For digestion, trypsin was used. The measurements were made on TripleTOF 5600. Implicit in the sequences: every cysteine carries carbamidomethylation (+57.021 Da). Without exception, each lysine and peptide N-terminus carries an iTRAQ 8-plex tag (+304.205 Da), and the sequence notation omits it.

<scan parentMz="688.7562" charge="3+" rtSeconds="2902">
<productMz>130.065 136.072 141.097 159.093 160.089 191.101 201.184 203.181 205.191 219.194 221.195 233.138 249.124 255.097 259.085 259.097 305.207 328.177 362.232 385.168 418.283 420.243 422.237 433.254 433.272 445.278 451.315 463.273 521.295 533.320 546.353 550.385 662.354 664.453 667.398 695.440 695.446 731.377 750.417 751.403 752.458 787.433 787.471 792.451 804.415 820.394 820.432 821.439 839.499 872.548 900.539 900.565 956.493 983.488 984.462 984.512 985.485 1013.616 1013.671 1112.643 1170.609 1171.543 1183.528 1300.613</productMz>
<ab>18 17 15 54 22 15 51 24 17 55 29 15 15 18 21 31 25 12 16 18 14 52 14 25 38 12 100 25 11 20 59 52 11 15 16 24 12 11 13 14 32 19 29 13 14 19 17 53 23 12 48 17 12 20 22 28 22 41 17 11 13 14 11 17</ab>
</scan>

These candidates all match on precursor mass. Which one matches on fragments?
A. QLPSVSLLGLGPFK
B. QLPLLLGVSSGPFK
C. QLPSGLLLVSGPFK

Candidate C: QLPSGLLLVSGPFK.

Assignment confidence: confident, 99%
Fragment ions: 420.24 y5²⁺, 433.27 b1, 451.32 y1, 546.35 b2, 695.44 y3, 752.46 y4, 787.47 b5, 839.50 y5, 872.55 a6, 900.54 b6, 1013.62 b7